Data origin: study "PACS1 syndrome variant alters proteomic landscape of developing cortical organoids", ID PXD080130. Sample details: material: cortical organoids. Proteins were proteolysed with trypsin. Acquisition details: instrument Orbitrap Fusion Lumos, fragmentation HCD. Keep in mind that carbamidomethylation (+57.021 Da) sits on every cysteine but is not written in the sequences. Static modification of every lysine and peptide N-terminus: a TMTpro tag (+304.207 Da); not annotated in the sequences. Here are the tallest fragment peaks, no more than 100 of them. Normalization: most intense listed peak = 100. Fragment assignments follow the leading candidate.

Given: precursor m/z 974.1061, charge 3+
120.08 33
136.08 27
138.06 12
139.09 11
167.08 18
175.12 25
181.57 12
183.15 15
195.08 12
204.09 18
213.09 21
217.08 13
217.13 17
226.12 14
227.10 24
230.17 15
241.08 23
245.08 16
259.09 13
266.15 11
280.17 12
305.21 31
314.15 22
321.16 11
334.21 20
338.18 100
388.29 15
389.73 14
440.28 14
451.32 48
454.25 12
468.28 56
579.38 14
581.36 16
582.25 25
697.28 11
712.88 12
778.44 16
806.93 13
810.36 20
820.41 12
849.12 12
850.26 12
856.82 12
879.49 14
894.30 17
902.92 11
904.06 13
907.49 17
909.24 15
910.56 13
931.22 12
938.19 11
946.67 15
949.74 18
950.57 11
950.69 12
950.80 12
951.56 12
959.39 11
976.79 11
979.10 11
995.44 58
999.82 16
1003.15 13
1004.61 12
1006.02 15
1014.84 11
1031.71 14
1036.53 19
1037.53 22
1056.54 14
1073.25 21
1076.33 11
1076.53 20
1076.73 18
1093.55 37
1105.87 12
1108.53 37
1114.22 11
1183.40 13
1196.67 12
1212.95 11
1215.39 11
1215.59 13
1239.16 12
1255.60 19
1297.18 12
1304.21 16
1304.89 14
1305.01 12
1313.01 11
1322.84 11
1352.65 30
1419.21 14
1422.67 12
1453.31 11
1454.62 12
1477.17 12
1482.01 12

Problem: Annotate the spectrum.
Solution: immonium F = 120.08 | immonium Y = 136.08 | y1 = 175.12 | intact tag = 305.21 | y2-NH3 = 321.16 | y2 = 338.18 | a1 = 440.28 | b1 = 468.28 | b2 = 581.36 | y4 = 582.25 | y5 = 697.28 | b4-H3PO4 = 778.44 | y6 = 810.36 | b5-H3PO4 = 907.49 | y8 = 995.44 | b6-H3PO4 = 1036.53 | b6-H3PO4 13C = 1037.53 | b7-H3PO4 = 1093.55 | y9 = 1108.53 | y10 = 1255.60 | y11 = 1352.65

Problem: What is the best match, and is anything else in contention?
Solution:
1. YIS[Phospho]QEEGPLS[Phospho]PFLGQLDEDYR (prob. 99%)

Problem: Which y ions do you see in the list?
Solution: y1, y2, y4, y5, y6, y8, y9, y10 and y11.

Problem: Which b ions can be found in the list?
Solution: b1 and b2.

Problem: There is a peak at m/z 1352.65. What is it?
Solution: m/z 1352.65: y11, the last 11 residues (PFLGQLDEDYR), charge 1+.

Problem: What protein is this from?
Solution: Zinc finger protein 318 (ZNF318, Q5VUA4), residues 205 to 225.